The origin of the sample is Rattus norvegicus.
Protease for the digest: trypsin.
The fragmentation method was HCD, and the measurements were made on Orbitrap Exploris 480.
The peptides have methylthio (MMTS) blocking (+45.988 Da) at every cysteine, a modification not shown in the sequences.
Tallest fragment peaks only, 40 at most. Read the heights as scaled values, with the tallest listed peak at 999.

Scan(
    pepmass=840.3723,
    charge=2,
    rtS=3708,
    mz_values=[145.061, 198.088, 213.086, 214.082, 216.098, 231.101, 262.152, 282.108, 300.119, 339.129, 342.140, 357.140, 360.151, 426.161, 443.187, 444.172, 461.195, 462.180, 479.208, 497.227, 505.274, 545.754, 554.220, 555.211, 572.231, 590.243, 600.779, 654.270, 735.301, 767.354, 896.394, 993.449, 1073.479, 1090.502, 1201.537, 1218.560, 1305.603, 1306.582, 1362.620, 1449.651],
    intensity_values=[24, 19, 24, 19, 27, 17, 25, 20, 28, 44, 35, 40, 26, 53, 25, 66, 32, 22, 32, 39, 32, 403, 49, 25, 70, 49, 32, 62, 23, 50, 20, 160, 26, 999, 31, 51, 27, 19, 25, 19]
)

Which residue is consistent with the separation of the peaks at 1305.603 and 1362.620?
The residue matching the gap of 57.017 is glycine (G), residue mass 57.021.

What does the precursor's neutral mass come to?
1678.730 Da = 2 × (m/z − 1.00728).

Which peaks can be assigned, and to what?
145.061 is SG internal, 198.088 is SQ-H2O internal, 213.086 is b2-H2O+, 216.098 is SQ internal, 231.101 is b2+, 262.152 is y2+, 300.119 is b3-H2O+, 357.140 is b4-H2O+, 360.151 is SGSQ internal, 444.172 is b5-H2O+, 462.180 is b5+, 497.227 is y9++, 505.274 is y5+, 545.754 is y10++, 572.231 is b6-H2O+, 590.243 is b6+, 600.779 is y11-H2O++, 654.270 is y6+, 767.354 is y7+, 896.394 is y8+, 993.449 is y9+, 1073.479 is y10-NH3+, 1090.502 is y10+, 1201.537 is y11-NH3+, 1218.560 is y11+, 1305.603 is y12+, 1362.620 is y13+, 1449.651 is y14+

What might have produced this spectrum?
  ETSGSQPPELCSGVSR | 99%

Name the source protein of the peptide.
Microtubule-associated protein 4 (Map4, Q5M7W5), residues 627 to 642.

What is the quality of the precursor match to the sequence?
Calc. m/z 840.3718, error +0.6 ppm.